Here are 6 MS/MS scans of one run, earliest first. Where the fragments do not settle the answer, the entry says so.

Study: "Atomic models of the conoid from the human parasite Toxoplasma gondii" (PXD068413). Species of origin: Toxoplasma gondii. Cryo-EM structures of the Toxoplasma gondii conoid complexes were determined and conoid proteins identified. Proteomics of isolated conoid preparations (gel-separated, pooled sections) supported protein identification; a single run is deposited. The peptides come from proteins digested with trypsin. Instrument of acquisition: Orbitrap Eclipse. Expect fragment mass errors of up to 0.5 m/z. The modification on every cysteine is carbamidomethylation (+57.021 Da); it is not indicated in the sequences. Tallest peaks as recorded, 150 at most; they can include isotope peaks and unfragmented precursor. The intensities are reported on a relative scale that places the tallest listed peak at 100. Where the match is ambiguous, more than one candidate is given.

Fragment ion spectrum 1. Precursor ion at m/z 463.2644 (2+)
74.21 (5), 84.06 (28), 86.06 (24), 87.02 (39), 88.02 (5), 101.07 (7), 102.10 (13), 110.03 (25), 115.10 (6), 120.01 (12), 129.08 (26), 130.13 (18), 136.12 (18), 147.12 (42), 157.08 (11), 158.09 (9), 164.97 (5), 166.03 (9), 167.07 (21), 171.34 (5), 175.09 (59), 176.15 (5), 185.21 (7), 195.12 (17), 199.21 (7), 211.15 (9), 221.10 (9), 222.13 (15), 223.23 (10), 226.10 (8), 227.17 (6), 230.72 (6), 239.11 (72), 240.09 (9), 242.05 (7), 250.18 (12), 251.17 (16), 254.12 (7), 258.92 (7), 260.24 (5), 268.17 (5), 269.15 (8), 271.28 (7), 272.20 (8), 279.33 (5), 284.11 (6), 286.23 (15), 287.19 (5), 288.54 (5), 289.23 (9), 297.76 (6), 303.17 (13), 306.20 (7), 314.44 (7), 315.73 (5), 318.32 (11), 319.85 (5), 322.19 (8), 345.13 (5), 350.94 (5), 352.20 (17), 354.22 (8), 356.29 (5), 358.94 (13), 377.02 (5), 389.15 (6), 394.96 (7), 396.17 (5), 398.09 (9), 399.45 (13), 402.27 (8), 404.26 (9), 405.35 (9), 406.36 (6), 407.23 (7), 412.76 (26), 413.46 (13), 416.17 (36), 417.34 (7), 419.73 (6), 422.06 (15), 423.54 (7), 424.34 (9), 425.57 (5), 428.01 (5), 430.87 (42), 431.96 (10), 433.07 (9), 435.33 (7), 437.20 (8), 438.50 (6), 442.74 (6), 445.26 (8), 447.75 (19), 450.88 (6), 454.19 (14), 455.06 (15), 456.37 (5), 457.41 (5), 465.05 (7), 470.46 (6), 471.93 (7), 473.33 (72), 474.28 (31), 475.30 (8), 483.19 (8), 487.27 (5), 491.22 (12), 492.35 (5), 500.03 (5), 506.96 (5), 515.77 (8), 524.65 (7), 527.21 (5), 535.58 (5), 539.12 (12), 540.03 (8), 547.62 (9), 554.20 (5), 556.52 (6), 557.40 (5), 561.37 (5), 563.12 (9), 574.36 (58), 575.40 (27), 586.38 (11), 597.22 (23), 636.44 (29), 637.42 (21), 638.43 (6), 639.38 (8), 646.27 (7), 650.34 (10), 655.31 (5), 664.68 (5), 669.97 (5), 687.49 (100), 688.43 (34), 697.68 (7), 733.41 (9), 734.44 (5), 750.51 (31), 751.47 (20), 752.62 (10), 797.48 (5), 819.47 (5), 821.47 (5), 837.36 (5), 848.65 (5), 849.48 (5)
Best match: THLSALQR
Chance of being right: 90%
Other contenders: none found
Error: +0.1 ppm | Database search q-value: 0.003
Ion assignments: 175.09 [y1], 303.17 [y2], 416.17 [y3], 487.27 [y4], 574.36 [y5], 687.49 [y6], 412.76 [y7++], 239.11 [b2], 352.20 [b3], 157.08 [y1-H2O], 221.10 [b2-H2O], 733.41 [b7-H2O], 211.15 [a2], 454.19 [p-H2O++], 86.06 [imm(L/I)], 110.03 [imm(H)], 417.34 [y3 isotope], 575.40 [y5 isotope], 688.43 [y6 isotope]

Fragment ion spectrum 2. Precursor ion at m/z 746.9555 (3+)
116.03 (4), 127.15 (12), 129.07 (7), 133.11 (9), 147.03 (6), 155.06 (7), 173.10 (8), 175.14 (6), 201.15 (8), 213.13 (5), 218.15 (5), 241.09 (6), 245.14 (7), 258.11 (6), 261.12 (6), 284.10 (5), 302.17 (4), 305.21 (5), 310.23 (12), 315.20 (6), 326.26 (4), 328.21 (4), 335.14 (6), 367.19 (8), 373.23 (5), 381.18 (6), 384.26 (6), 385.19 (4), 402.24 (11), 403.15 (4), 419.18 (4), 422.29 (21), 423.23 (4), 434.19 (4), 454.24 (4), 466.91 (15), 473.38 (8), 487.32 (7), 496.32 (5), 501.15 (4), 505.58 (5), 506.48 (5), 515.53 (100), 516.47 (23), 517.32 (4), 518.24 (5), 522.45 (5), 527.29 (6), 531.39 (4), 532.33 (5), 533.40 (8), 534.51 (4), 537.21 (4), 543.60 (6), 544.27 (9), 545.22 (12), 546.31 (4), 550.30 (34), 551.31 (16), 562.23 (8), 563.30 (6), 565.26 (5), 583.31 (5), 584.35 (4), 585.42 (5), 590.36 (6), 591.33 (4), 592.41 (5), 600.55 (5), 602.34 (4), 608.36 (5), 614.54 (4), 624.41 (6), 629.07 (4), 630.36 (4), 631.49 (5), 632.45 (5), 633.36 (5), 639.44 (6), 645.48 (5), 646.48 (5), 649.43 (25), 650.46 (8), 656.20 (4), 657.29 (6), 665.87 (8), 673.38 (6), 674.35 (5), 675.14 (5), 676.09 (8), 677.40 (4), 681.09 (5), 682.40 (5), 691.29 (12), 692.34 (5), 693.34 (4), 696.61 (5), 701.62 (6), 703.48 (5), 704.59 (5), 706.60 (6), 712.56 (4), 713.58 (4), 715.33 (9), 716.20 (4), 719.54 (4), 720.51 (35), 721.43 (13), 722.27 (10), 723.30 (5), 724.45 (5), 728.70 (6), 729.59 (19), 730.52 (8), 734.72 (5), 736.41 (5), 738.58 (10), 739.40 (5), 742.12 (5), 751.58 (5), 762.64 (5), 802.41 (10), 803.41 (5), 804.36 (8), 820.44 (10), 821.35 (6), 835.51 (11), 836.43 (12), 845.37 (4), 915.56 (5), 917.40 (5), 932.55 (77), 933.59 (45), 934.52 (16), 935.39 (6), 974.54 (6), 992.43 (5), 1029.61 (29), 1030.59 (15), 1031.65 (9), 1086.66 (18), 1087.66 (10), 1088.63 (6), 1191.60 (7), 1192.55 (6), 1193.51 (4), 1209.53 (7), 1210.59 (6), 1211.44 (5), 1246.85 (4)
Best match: no reliable match

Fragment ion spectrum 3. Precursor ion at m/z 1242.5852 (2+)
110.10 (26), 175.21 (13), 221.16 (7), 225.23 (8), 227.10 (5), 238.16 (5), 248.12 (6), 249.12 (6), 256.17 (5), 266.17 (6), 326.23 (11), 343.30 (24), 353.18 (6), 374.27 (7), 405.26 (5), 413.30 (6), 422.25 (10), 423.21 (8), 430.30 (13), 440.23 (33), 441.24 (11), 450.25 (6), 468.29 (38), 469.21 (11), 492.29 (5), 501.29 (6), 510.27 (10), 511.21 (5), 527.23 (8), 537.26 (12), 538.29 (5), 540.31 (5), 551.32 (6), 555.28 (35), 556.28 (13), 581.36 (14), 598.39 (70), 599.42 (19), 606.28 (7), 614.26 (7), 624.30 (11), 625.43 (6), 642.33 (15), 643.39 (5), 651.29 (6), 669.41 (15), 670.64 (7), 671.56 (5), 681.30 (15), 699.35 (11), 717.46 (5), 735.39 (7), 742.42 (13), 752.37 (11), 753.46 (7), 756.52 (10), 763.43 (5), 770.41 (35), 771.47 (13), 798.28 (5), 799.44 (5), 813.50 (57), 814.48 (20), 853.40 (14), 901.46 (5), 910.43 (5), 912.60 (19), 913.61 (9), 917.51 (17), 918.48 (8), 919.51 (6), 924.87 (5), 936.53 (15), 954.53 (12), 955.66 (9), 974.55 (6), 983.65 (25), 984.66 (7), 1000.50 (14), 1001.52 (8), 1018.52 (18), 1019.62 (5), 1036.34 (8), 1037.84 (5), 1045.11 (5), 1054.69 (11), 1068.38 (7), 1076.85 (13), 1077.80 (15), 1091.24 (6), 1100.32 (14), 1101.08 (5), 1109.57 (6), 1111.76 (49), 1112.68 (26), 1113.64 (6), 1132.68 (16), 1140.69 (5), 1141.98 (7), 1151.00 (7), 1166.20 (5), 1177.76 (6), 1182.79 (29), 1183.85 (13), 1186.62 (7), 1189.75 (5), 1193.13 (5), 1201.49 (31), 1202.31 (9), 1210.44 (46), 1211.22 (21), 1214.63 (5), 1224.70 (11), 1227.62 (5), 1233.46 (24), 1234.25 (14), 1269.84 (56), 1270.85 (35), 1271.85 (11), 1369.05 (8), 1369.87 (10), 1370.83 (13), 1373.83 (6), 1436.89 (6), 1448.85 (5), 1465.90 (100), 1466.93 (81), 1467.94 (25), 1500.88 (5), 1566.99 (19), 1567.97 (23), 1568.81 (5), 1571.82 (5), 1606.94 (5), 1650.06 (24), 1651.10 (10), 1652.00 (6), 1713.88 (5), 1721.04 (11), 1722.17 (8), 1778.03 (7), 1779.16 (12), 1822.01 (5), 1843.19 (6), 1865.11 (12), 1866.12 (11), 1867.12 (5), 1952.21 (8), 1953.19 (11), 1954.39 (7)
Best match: no reliable match

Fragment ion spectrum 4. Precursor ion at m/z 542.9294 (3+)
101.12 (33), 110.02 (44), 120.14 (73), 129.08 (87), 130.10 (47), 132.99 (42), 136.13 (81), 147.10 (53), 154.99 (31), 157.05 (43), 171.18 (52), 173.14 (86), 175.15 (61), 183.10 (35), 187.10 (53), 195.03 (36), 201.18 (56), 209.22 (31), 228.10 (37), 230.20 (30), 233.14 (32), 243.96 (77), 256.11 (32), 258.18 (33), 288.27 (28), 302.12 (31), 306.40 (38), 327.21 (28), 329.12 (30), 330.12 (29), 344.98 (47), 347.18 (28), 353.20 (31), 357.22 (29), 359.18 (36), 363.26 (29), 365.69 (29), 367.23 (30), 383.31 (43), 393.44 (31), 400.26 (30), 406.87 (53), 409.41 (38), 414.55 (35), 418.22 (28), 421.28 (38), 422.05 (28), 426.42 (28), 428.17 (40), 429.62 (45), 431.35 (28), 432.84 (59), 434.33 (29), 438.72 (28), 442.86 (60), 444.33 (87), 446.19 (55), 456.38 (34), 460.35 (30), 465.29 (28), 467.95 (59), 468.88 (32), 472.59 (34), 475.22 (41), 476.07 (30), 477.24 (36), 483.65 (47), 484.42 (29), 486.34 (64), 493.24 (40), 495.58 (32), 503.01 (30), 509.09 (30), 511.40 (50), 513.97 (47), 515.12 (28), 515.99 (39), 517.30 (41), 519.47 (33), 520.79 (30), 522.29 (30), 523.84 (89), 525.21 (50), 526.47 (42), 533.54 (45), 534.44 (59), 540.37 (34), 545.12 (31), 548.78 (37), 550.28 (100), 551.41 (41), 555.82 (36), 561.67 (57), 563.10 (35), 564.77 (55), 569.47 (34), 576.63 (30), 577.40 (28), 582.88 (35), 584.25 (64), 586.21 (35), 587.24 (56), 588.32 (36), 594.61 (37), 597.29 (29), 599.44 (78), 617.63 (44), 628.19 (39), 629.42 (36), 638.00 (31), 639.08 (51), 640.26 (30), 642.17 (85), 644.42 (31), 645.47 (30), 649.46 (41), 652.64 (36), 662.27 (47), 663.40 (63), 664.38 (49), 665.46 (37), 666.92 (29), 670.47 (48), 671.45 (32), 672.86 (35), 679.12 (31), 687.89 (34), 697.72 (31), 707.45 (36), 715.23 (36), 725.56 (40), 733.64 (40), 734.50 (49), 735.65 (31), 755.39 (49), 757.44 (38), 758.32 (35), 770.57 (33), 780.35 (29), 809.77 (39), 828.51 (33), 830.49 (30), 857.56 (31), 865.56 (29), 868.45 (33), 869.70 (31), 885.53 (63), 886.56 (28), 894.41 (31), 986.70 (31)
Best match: none found

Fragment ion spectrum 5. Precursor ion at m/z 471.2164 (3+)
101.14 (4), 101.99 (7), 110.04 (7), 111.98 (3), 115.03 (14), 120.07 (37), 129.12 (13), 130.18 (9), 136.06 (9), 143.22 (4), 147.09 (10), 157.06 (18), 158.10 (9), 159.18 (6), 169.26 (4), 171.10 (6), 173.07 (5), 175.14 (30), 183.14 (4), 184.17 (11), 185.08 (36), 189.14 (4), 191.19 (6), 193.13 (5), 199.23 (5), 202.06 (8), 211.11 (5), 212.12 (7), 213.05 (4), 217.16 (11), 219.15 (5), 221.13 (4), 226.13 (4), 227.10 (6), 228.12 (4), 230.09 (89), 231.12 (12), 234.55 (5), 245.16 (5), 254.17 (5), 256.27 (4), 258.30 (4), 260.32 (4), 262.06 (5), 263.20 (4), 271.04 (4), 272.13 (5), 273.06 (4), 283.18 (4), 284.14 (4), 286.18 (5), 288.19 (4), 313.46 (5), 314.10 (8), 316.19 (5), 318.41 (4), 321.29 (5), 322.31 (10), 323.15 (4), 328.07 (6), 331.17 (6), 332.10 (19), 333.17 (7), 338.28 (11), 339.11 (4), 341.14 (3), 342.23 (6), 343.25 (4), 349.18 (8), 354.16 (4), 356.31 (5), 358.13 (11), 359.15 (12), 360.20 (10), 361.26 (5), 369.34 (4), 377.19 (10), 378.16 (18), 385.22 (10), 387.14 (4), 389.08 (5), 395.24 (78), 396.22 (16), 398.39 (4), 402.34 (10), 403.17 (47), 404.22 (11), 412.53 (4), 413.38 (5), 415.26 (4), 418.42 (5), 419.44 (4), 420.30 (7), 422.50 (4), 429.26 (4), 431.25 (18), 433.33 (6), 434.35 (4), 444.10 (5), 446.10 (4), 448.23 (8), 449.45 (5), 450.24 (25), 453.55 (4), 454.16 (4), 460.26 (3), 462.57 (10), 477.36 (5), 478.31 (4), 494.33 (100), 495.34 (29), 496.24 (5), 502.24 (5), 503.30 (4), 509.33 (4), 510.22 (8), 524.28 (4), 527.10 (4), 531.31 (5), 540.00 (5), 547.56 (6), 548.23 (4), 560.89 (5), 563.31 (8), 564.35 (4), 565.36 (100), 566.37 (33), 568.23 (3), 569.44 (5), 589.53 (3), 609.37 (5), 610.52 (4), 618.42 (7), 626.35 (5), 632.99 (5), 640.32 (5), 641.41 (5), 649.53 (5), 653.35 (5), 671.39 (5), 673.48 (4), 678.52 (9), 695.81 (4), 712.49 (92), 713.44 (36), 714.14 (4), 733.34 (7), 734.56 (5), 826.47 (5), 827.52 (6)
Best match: no peptide assigned

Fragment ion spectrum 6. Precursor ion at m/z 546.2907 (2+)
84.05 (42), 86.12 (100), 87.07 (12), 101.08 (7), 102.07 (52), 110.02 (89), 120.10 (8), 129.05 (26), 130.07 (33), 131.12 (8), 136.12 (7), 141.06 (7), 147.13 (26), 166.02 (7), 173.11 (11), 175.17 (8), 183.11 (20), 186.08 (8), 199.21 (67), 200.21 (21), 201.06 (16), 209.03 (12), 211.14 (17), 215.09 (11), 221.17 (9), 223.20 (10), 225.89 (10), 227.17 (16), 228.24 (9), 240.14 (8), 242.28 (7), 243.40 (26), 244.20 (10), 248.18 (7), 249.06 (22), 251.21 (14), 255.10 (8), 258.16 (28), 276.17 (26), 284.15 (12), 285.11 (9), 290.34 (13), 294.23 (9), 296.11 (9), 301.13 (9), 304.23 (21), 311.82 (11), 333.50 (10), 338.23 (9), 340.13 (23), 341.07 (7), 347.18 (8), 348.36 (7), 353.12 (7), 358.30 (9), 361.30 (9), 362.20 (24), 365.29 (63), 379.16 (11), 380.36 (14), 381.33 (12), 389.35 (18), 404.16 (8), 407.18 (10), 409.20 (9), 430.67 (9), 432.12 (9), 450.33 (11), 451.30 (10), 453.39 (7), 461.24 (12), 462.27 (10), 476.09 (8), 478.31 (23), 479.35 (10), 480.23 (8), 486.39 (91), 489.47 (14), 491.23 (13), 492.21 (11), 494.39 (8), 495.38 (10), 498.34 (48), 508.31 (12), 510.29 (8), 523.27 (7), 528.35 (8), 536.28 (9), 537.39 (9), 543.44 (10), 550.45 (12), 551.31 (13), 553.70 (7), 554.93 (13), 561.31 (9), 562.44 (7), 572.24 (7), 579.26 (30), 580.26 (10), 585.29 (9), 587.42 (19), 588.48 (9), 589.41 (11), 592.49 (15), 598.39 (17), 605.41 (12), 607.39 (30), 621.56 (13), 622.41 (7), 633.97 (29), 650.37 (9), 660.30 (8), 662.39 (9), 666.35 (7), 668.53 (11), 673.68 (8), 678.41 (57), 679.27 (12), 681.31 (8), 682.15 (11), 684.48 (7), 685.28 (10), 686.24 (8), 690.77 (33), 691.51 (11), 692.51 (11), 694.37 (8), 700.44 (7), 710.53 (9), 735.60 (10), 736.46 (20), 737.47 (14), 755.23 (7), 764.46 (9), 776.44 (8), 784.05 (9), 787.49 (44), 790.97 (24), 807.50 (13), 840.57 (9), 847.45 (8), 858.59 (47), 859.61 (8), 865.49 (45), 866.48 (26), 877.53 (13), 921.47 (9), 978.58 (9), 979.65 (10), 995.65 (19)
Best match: LLEDAANFAK
Chance of being right: 99%
Other contenders: none found
Error: +0.9 ppm | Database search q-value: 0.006
Ion assignments: 147.13 [y1], 365.29 [y3], 550.45 [y5], 621.56 [y6], 736.46 [y7], 865.49 [y8], 978.58 [y9], 227.17 [b2], 347.18 [y3-H2O], 338.23 [b3-H2O], 453.39 [b4-H2O], 199.21 [a2], 120.10 [imm(F)], 866.48 [y8 isotope]